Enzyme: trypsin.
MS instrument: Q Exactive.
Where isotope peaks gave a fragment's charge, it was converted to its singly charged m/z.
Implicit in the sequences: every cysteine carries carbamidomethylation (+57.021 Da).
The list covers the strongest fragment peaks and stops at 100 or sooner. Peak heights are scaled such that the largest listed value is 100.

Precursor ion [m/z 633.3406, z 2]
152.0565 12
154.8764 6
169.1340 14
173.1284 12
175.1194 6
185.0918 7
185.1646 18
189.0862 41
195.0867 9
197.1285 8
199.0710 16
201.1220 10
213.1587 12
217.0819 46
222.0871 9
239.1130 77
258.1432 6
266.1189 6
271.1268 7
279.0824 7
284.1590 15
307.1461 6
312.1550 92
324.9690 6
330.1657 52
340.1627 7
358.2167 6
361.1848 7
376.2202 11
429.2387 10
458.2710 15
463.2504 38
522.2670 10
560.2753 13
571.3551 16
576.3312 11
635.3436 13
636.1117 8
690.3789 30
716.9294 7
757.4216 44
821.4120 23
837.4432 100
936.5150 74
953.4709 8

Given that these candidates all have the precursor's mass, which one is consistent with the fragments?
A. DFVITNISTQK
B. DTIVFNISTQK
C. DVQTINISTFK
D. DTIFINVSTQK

DTIVFNISTQK, listed as B.

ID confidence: 0.99
Peak identities: 173.1284 = int(IS-CO), 185.1646 = int(IV-CO), 189.0862 = a2, 199.0710 = b2-H2O, 201.1220 = int(IS), 213.1587 = int(IV), 217.0819 = b2, 258.1432 = y2-NH3, 312.1550 = b3-H2O, 330.1657 = b3, 361.1848 = int(VFN), 376.2202 = y3, 429.2387 = b4, 463.2504 = y4, 576.3312 = y5, 690.3789 = y6, 837.4432 = y7, 936.5150 = y8